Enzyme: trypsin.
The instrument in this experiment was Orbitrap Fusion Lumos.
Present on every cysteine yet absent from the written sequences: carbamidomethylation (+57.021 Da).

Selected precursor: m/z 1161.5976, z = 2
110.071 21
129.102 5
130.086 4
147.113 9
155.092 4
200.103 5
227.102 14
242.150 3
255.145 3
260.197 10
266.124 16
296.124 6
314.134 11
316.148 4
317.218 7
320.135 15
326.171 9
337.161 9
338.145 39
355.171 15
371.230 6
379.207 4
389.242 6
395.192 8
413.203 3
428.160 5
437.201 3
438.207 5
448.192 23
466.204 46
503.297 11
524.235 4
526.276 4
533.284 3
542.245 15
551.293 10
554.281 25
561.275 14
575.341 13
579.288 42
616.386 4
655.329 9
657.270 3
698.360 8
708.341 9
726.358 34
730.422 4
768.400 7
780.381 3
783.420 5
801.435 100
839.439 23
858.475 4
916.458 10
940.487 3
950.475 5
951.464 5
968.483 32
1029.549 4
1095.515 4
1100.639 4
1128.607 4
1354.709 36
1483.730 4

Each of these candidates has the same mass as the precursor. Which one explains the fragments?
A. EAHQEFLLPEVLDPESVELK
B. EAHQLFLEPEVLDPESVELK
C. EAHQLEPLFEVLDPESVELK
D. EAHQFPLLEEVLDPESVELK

Answer B: EAHQLFLEPEVLDPESVELK.

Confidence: almost certain, 99%
Fragment assignments:
- 801.435: y7
- 466.204: b4
- 579.288: b5
- 338.145: b3
- 1354.709: y12
- 726.358: b6
- 968.483: b8
- 554.281: PEVLD internal
- 839.439: b7
- 448.192: b4-H2O
- 110.071: immonium H
- 266.124: HQ internal
- 320.135: b3-H2O
- 542.245: PESVE internal
- 561.275: b5-H2O
- 227.102: EP internal
- 575.341: y5
- 314.134: PES internal
- 916.458: y8
- 551.293: a5
- 260.197: y2
- 708.341: b6-H2O
- 655.329: PESVEL internal
- 337.161: AHQ internal
- 147.113: y1
- 326.171: PEV internal
- 698.360: a6
- 296.124: PES-H2O internal
- 371.230: y3-H2O
- 389.242: y3
- 129.102: y1-H2O
- 951.464: b8-NH3
- 950.475: b8-H2O
- 438.207: a4
- 783.420: y7-H2O
- 379.207: HQL internal
- 316.148: ESV internal
- 1128.607: y10
- 526.276: HQLF internal
- 130.086: y1-NH3
- 1029.549: y9
- 242.150: QL internal
- 940.487: a8
- 413.203: PESV internal
Another precursor seems to contribute: AAGMNMEEEEELQQNLWGLK/2 at m/z 1160.53, with b3 200.103, y3 317.218, y4 503.297, y5 616.386, y6 730.422